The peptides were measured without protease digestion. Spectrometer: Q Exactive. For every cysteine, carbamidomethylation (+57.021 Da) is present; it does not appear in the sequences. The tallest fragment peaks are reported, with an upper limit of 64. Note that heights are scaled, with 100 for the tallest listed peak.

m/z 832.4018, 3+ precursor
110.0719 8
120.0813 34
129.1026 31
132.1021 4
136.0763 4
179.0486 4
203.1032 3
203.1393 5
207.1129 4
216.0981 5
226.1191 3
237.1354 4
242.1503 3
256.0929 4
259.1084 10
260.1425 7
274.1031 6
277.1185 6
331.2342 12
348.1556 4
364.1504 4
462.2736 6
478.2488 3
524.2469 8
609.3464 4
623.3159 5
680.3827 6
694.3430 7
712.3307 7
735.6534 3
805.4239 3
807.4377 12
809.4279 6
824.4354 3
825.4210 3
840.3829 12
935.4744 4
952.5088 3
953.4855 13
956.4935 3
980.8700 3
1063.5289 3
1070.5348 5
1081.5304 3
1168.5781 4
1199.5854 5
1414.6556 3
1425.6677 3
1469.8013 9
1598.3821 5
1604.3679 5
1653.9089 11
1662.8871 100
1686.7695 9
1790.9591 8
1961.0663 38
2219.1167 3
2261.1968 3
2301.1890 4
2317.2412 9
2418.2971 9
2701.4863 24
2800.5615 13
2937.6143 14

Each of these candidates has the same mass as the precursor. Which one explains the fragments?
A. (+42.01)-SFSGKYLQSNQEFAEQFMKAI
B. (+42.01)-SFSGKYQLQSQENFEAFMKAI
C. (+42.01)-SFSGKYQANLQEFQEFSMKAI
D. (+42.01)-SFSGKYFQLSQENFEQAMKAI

Answer: B
Matched b and y fragment ions: 11 for A, 21 for B, 11 for C and 8 for D.

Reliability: almost certain
Annotation:
132.1021 → y1
203.1393 → y2
331.2342 → y3
462.2736 → y4
609.3464 → y5
680.3827 → y6
809.4279 → y7
956.4935 → y8
1070.5348 → y9
1199.5854 → y10
1414.6556 → y12
2219.1167 → y19
277.1185 → b2
364.1504 → b3
712.3307 → b6
840.3829 → b7
953.4855 → b8
1081.5304 → b9
1168.5781 → b10
1425.6677 → b12
1686.7695 → b14
259.1084 → b2-H2O
348.1556 → b6-NH3^2+
935.4744 → b8-H2O
1063.5289 → b9-H2O
478.2488 → AFMK internal
120.0813 → immonium F
136.0763 → immonium Y